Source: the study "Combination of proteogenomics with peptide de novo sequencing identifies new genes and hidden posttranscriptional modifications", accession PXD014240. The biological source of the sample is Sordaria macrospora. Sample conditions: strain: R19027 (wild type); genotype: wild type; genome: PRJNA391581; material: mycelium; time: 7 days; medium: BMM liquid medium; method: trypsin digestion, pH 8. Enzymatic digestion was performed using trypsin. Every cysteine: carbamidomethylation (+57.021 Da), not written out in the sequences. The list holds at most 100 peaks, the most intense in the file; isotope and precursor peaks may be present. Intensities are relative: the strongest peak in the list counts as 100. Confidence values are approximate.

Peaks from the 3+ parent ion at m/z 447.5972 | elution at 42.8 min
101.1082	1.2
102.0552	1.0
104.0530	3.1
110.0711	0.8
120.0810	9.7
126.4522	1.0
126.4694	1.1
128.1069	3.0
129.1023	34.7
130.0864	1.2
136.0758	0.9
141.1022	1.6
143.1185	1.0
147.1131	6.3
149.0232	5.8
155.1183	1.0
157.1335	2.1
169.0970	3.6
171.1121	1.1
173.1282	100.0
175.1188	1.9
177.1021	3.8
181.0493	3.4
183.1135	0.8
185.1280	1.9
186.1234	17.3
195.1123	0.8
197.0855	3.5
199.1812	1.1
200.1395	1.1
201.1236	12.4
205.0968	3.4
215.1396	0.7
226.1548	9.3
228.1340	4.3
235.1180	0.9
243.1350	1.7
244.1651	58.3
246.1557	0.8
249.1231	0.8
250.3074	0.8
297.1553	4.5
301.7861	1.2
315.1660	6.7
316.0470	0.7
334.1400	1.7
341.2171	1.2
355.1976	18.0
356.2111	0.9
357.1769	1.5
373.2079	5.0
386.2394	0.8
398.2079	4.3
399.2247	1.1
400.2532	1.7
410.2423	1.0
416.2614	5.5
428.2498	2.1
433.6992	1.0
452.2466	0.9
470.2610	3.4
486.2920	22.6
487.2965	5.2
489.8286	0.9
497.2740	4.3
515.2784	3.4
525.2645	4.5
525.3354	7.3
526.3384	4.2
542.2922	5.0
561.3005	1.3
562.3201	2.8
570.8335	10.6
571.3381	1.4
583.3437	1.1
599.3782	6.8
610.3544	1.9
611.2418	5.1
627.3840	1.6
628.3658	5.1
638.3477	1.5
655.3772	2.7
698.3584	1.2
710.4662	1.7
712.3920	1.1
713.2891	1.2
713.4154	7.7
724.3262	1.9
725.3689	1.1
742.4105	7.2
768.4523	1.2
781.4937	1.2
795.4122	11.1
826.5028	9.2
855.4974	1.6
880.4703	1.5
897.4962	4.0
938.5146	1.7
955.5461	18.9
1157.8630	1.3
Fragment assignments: y1 +K 147.11; y2 +P 244.17; y3 +E 373.21; y4 +L 486.29; y5 +I 599.38; y6 +N 713.42; y7 +L 826.50; y8 +E 955.55; y10(2+) +GK 570.83; y11(2+) +L 627.38; b2 +SL 201.12; b4 +GK 386.24; b5 +E 515.28; b6 +L 628.37; b7 +N 742.41; b8 +I 855.50; b8(2+) 428.25; y1-18 129.10; y1-17 130.09; y2-18 226.15; y3-18 355.20; y8-17 938.51; y10-17(2+) 562.32; b2-18 183.11; b5-18 497.27; b6-18 610.35; a2 173.13; int. LG-28 143.12; int. LG 171.11; int. GK 186.12; int. LN-28 200.14; int. EL-28 215.14; int. LN 228.13; int. EL 243.14; int. GKE-18 297.16; int. GKE 315.17; int. LNI 341.22; int. ELN 357.18; int. ELNI 470.26; immonium K 101.11; immonium E 102.06; y10(2+) M+1 571.34
Candidate: SLGKELNILEPK [99%]
Modifications: none; Monoisotopic mass: 1339.7711 Da; Mass error: -1.0 ppm; Backbone bonds with an ion: 10 of 11; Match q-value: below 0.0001; Protein match: 26S proteasome regulatory subunit RPN1 (SMACR_04798, A0A8S9A7L0); Protein positions: 337-348
Probable second peptide in the scan: DTHAADLMAGALR/3 at m/z 447.89, with y1 175.12; y4 416.26; y5 487.30; b6 611.24; b7 724.33